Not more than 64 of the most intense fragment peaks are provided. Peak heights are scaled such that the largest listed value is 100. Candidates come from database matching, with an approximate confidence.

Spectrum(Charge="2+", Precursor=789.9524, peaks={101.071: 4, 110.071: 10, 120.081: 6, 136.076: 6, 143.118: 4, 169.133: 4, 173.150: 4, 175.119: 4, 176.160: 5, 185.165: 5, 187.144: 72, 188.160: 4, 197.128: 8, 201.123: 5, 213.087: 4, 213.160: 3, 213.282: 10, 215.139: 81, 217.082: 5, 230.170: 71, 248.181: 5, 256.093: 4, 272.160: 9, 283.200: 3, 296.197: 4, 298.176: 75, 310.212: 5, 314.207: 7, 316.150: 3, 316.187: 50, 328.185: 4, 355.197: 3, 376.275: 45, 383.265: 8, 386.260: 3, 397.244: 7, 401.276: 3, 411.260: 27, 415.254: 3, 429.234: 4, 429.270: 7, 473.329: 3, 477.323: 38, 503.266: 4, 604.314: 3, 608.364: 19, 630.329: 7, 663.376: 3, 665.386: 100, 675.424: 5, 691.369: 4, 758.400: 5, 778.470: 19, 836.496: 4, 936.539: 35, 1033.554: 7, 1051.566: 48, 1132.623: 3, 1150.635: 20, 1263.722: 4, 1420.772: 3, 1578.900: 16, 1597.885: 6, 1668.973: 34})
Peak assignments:
376.275	y(1)
477.323	y(2)
608.364	y(3)
665.386	y(4)
778.470	y(5)
936.539	y(7)
1051.566	y(8)
1150.635	y(9)
1263.722	y(10)
215.139	b(2)
316.187	b(3)
429.270	b(4)
1033.554	y(8)-18
1132.623	y(9)-18
197.128	b(2)-18
298.176	b(3)-18
411.260	b(4)-18
187.144	a(2)
401.276	a(4)
1578.900	p
185.165	internal-LV-28
213.160	internal-LV
217.082	internal-DT
272.160	internal-TGI
296.197	internal-TLV-18
314.207	internal-TLV
316.150	internal-VDT
328.185	internal-LVD
429.234	internal-TLVD
230.170	whole tag
First choice: TLTLVDTGIGMTK[TMT6plex] (0.70); alternatively TLTIVDTGIGMTK[TMT6plex] (0.30)
Neutral mass: 1577.890 Da

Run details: organism=Homo sapiens. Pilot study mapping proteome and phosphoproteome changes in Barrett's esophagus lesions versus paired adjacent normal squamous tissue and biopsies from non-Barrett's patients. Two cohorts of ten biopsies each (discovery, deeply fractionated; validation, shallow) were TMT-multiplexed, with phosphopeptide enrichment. The protease used was trypsin. Data acquired on Q Exactive HF-X. Fragments with a clear isotope pattern were recalculated as singly charged ions.